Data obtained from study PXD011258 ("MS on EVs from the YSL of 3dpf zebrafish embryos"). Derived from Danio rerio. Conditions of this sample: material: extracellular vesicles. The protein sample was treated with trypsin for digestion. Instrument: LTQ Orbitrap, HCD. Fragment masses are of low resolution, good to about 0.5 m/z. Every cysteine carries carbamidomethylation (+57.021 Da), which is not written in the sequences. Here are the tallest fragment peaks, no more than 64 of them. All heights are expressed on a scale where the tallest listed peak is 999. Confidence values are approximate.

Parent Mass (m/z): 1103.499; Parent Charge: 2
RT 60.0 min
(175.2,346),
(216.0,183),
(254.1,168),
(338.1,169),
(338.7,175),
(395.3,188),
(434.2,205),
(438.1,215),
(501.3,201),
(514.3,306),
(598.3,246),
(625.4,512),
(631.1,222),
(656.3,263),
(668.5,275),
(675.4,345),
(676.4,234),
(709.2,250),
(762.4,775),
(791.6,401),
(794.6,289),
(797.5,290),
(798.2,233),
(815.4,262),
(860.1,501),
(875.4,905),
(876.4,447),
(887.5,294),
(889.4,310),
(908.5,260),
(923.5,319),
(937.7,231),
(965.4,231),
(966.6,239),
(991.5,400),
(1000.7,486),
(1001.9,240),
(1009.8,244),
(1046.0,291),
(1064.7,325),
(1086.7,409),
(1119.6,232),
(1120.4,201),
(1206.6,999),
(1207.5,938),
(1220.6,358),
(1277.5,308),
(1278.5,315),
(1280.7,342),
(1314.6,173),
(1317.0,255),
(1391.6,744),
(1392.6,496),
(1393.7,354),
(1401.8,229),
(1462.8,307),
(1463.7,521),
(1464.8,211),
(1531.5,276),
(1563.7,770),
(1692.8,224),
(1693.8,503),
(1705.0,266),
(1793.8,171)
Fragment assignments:
y1 +R	175.2
y3 +YY	501.3
y5 +SS	675.4
y6 +S	762.4
y7 +L	875.4
y9 +ED	1119.6
y10 +S	1206.6
y11 +A	1277.5
y12 +N	1391.6
y13 +A	1462.8
y14 +T	1563.7
y15 +E	1692.8
y16 +T	1793.8
b5	514.3
b8 +ETA	815.4
b4-H2O	395.3
b6-H2O	625.4
b8-H2O	797.5
b13-NH3	1314.6
y7 M+1	876.4
y9 M+1	1120.4
y10 M+1	1207.5
y12 M+1	1392.6
Proposed peptide: GLQNTETANASEDLSSSYYR (confidence 99%)
Calculated mass: 2204.9822 Da | Intensity explained: 46% | Backbone bonds with an ion: 13 of 19 | From protein: Receptor for retinol uptake stra6 (stra6, F1RAX4) | Protein's organism: Danio rerio | Precursor neutral mass: 2204.983 Da | Residues whose order the peaks leave open: G1-N4, E12-D13